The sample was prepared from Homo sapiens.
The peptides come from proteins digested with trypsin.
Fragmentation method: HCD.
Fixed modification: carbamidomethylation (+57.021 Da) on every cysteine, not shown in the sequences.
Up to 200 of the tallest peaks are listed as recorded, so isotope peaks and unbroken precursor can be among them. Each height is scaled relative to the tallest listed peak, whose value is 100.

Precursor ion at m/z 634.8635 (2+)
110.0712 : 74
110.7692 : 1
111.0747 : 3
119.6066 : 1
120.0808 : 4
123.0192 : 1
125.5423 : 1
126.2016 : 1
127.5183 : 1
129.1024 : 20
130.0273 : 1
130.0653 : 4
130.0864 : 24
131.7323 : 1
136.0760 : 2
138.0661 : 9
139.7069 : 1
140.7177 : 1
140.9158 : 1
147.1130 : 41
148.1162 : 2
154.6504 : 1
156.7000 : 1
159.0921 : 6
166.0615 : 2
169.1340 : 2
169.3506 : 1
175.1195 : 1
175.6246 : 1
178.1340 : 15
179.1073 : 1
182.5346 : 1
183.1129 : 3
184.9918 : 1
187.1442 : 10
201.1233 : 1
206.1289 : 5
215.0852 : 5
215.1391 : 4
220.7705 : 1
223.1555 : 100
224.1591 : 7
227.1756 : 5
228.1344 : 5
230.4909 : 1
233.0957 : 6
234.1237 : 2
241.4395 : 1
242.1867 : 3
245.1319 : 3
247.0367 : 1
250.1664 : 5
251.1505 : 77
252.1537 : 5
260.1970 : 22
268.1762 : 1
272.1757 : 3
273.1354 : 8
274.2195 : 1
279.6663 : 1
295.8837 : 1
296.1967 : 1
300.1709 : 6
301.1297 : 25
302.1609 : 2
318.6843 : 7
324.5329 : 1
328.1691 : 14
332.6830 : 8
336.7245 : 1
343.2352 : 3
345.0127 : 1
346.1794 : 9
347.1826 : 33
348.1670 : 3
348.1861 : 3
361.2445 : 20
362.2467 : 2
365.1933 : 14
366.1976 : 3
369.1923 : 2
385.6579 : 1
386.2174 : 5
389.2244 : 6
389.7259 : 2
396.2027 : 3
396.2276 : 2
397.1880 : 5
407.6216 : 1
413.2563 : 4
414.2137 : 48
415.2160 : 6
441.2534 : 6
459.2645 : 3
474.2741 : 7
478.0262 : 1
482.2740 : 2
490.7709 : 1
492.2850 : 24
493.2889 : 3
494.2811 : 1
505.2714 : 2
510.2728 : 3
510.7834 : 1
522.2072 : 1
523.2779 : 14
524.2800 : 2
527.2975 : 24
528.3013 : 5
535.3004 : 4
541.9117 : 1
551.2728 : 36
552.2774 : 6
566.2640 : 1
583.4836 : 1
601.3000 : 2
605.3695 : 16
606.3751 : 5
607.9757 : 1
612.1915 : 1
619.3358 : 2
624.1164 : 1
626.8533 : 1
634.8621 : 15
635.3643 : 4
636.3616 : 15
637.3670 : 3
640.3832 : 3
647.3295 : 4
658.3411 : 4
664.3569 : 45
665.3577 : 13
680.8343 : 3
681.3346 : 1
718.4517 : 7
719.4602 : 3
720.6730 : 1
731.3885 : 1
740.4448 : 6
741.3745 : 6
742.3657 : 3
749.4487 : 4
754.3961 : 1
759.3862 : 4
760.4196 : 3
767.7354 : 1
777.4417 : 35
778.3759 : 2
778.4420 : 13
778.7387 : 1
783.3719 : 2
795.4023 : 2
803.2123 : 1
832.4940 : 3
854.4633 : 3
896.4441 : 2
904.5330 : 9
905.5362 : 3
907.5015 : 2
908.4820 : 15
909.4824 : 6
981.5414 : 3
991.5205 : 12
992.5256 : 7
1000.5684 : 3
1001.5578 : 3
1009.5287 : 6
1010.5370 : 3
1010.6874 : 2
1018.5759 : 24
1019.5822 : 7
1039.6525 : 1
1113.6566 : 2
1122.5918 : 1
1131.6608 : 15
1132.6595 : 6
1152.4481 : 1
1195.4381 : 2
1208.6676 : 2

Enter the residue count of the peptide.
Residues: 10.

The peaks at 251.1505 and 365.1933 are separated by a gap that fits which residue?
The residue matching the gap of 114.0428 is asparagine (N), residue mass 114.0429.

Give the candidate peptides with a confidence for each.
HLNWIIMTIK
Estimated confidence: 0.99

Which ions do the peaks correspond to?
110.07,immonium H
111.07,immonium H isotope
129.10,y1-H2O
130.09,y1-NH3
147.11,y1
148.12,y1 isotope
159.09,immonium W
187.14,int. TI-CO
215.09,int. MT-H2O
215.14,int. TI
223.16,a2
224.16,a2 isotope
227.18,int. II
228.13,int. LN
233.10,int. MT
242.19,y2-H2O
245.13,int. IM
251.15,b2
252.15,b2 isotope
260.20,y2
272.18,int. WI-CO
273.14,int. NW-CO
300.17,int. WI
301.13,int. NW
328.17,int. IMT-H2O
332.68,b5^2+
343.24,y3-H2O
346.18,int. IMT
347.18,b3-H2O
348.17,b3-NH3
348.19,b3-H2O isotope
361.24,y3
362.25,y3 isotope
365.19,b3
366.20,b3 isotope
389.22,b6^2+
389.73,b6^2+ isotope
413.26,int. WII
414.21,int. LNW
415.22,int. LNW isotope
459.26,int. IIMT
474.27,y4-H2O
492.29,y4
493.29,y4 isotope
505.27,b8^2+
523.28,a4
524.28,a4 isotope
527.30,int. LNWI
528.30,int. LNWI isotope
551.27,b4
552.28,b4 isotope
605.37,y5
606.38,y5 isotope
634.86,parent^2+
635.36,parent^2+ isotope
636.36,a5
637.37,a5 isotope
647.33,b5-NH3
664.36,b5
665.36,b5 isotope
718.45,y6
719.46,y6 isotope
749.45,a6
760.42,b6-NH3
777.44,b6
778.44,b6 isotope
904.53,y7
905.54,y7 isotope
908.48,b7
909.48,b7 isotope
991.52,b8-H2O
992.53,b8-H2O isotope
1000.57,y8-H2O
1001.56,y8-NH3
1009.53,b8
1010.54,b8 isotope
1018.58,y8
1019.58,y8 isotope
1113.66,y9-H2O
1131.66,y9
1132.66,y9 isotope

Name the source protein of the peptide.
Granzyme A (GZMA, P12544), residues 250 to 259.

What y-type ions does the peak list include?
y1, y2, y3, y4, y5, y6, y7, y8 and y9.

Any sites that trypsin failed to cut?
No missed cleavages.

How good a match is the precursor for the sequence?
Expected m/z 634.8628; deviation +1.1 ppm.